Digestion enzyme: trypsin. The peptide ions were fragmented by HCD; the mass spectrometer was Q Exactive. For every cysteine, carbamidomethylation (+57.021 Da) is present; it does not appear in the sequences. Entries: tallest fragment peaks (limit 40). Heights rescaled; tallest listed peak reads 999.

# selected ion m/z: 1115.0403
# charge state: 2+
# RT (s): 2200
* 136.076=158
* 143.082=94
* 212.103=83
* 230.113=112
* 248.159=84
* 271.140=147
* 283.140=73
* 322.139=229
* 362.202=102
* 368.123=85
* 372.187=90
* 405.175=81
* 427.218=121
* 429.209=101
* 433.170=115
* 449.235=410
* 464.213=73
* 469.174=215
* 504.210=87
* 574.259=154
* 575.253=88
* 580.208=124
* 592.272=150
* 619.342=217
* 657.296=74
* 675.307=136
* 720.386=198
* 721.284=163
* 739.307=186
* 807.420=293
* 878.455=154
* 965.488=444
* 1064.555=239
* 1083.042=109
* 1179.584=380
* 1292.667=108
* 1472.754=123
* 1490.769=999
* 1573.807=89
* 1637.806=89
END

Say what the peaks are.
- y15, 1490.769
- y10, 965.488
- y4, 449.235
- y12, 1179.584
- y8, 807.420
- y11, 1064.555
- int(TGY), 322.139
- y6, 619.342
- int(TGYM(ox)), 469.174
- y7, 720.386
- b7, 739.307
- imm(Y), 136.076
- b6-H2O, 574.259
- y9, 878.455
- b6, 592.272
- b3, 271.140
- b7-CH4SO, 675.307
- y15-H2O, 1472.754
- int(PTID), 427.218
- int(QT), 230.113
- p-CH4SO++, 1083.042
- y13, 1292.667
- y3, 362.202
- b5, 429.209
- b2, 143.082
- b4, 372.187
- y16-CH4SO, 1573.807
- y16, 1637.806
- y2, 248.159
- int(QT-H2O), 212.103

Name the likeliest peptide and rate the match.
AAQTGYM(ox)PTIDVSASTGISNTK
P(correct): 0.99